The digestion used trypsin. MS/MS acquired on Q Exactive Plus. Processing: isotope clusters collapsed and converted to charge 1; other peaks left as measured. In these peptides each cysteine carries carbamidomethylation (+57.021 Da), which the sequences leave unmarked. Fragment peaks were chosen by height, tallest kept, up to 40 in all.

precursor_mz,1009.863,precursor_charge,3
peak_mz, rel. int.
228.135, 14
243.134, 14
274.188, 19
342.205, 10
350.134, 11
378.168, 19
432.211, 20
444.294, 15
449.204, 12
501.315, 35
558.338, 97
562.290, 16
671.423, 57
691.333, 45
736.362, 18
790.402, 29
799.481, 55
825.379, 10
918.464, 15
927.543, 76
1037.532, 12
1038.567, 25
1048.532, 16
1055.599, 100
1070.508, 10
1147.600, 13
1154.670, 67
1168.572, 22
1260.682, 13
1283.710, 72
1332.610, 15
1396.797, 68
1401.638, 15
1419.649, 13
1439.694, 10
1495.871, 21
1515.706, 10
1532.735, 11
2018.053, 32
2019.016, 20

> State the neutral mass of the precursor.
Neutral mass = 3 × (m/z − 1.00728) = 3026.567 Da.

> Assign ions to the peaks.
y2 = 274.188 | y4 = 444.294 | y5 = 501.315 | y6 = 558.338 | y7 = 671.423 | y8 = 799.481 | y9 = 927.543 | y10 = 1055.599 | y11 = 1154.670 | y12 = 1283.710 | y13 = 1396.797 | y14 = 1495.871 | b3 = 378.168 | b4 = 449.204 | b5 = 562.290 | b6 = 691.333 | b7 = 790.402 | b8 = 918.464 | b12 = 1332.610 | b13 = 1419.649 | b14 = 1532.735 | y10-NH3 = 1038.567 | b13-H2O = 1401.638 | b14-NH3 = 1515.706 | int. VQ = 228.135 | int. LE = 243.134 | int. LEV = 342.205 | int. YDA = 350.134

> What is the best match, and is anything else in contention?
{"VYDALEVQNGNESLVLEVQQQLGGGIVR": "high"}

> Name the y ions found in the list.
y2, y4, y5, y6, y7, y8, y9, y10, y11, y12, y13 and y14.

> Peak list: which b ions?
b3, b4, b5, b6, b7, b8, b12, b13 and b14.

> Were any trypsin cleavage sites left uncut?
Zero.

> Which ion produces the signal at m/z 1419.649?
m/z 1419.649 is labelled b13, which refers to the first 13 residues (VYDALEVQNGNES), charge 1+.